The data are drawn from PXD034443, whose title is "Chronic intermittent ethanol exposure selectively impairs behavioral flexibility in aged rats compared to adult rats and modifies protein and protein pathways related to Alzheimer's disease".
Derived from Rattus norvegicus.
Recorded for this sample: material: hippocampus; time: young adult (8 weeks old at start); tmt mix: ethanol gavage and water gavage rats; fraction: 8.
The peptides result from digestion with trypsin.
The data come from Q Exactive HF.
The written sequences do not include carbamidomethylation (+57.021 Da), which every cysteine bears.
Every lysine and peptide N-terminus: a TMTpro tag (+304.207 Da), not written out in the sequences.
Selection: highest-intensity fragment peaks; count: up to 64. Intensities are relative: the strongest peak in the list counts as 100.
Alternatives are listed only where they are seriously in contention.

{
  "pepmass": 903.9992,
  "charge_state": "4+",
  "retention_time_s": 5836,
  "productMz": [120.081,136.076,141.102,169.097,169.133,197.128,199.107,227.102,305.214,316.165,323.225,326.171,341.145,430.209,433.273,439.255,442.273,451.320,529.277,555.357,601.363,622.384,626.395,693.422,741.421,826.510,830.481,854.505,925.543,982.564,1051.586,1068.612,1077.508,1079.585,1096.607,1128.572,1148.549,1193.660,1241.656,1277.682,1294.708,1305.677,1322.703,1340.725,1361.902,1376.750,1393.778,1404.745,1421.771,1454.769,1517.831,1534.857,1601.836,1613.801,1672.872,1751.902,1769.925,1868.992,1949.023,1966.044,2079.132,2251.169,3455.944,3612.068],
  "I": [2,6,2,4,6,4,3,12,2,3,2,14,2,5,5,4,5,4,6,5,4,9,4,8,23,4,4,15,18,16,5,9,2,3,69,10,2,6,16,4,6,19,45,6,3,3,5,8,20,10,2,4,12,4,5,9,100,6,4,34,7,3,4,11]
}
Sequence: HIADLAGNPEVILPVPAFNVIN(-nh3)GGSHAGNK
Assignment confidence: 0.70
Precursor neutral mass: 3611.968 Da
Assigned peaks: Imm-F = 120.081, internal PA-CO = 141.102, internal PA = 169.097, internal PV-CO = 169.133, internal PV = 197.128, internal PE-CO = 199.107, internal PE = 227.102, tag ion = 305.214, internal PAF = 316.165, internal PEV = 326.171, internal NPE = 341.145, internal PAFN = 430.209, internal PEVI = 439.255, b1 = 442.273, y1 = 451.320, internal PAFNV = 529.277, b2 = 555.357, y3 = 622.384, b3 = 626.395, y4 = 693.422, b4 = 741.421, a5 = 826.510, y5 = 830.481, b5 = 854.505, b6 = 925.543, b7 = 982.564, a8 = 1068.612, b8-NH3 = 1079.585, b8 = 1096.607, y9 = 1128.572, b9 = 1193.660, y10 = 1241.656, a10 = 1294.708, b10-NH3 = 1305.677, b10 = 1322.703, y11 = 1340.725, a11 = 1393.778, b11-NH3 = 1404.745, b11 = 1421.771, y12 = 1454.769, b12-NH3 = 1517.831, b12 = 1534.857, y13 = 1601.836, y14 = 1672.872, y15-H2O = 1751.902, y15 = 1769.925, y16 = 1868.992, y17-NH3 = 1949.023, y17 = 1966.044, y18 = 2079.132